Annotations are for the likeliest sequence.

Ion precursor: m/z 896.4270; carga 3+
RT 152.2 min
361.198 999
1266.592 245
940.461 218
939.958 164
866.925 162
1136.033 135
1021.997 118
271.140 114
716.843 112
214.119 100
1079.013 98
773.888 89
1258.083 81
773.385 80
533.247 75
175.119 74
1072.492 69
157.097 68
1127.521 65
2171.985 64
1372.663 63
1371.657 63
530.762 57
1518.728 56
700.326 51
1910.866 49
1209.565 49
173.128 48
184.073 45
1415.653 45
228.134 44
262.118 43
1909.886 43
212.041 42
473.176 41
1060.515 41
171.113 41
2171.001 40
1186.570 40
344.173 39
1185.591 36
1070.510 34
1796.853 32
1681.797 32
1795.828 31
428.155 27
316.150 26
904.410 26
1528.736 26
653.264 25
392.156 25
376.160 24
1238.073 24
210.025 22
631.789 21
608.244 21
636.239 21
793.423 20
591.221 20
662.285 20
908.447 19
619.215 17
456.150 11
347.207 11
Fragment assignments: 175.12 [y1]; 361.20 [y2]; 533.25 [y4]; 662.29 [y5]; 904.41 [y7]; 1060.52 [y8]; 530.76 [y8^2]; 631.79 [y10^2]; 716.84 [y12^2]; 773.39 [y13^2]; 939.96 [y15^2]; 157.10 [b1]; 214.12 [b2]; 271.14 [b3]; 344.17 [y2-17]; 1415.65 [y12-17]; 1528.74 [y13-17]; 171.11 [internal IG]; 262.12 [internal FN]; 316.15 [internal LSD]; 376.16 [internal FNN]; 392.16 [internal NNY]; 773.89 [y13^2 M+1]; 940.46 [y15^2 M+1]
Sequence: (carb)-IGGFNNYFWIGLSDRELEGDWR (confidence 0.85); other (confidence 0.15)
Mods: carbamylation on the N-terminus
Molecular formula: C123H171N33O36
Mass error: +1.0 ppm
Matched intensity: 54%
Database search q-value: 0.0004
Precursor neutral mass: 2686.259 Da
Stretches of unproven order: F4-Y7, F8-W9, G11-L12, S13-D14, E16-L17, G19-D20

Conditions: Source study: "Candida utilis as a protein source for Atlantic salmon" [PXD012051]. Taxon: Salmo salar. Plasma diluted to 40 µg protein, in-solution trypsin digestion, ZipTip C18 cleanup; nanoLC on 50 cm Acclaim PepMap C18 coupled to Q Exactive, DDA top-10 HCD, label-free MS1 quantification with MaxQuant. Experimental condition: material: blood plasma. Digestion enzyme: trypsin. Mass spectrometer used: Q Exactive.